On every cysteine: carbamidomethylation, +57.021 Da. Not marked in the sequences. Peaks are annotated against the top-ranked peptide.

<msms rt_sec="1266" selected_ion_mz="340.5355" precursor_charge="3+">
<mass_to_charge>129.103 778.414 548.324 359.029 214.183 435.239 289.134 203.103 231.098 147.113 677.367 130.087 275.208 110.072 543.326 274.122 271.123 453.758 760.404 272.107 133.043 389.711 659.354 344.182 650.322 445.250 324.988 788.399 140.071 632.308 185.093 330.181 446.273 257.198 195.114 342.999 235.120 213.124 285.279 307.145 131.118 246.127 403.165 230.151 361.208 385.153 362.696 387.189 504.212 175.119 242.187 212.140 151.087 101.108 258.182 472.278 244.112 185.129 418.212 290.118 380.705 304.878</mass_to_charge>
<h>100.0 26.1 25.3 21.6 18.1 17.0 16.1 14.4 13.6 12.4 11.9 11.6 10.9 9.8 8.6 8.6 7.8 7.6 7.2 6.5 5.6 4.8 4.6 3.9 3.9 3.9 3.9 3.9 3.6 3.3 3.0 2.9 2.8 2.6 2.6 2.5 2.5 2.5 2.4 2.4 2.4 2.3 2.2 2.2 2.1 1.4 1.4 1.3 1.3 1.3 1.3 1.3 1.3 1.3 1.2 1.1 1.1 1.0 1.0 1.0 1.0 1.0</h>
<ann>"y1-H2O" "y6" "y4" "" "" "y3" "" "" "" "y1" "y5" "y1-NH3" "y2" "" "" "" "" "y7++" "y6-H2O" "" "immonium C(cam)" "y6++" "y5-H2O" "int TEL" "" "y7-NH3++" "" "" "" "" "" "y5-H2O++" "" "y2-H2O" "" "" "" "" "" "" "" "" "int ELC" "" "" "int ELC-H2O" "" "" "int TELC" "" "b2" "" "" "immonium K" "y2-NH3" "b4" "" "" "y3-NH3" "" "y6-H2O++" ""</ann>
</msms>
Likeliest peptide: IKTELCKK
Assignment confidence: 99%
Precursor mass error: +0.2 ppm; Intensity explained: 59%; Backbone bonds with an ion: 7 of 7; Protein's organism: Homo sapiens; Measured neutral mass: 1018.585 Da

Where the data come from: Conditions of this sample: material: SDS-PAGE gel band of immunoprecipitate; treatment: immunoprecipitation with monoclonal antibody; extract: antibody pull-down, in-gel digest. The peptides result from digestion with trypsin. Method used for fragmentation: HCD.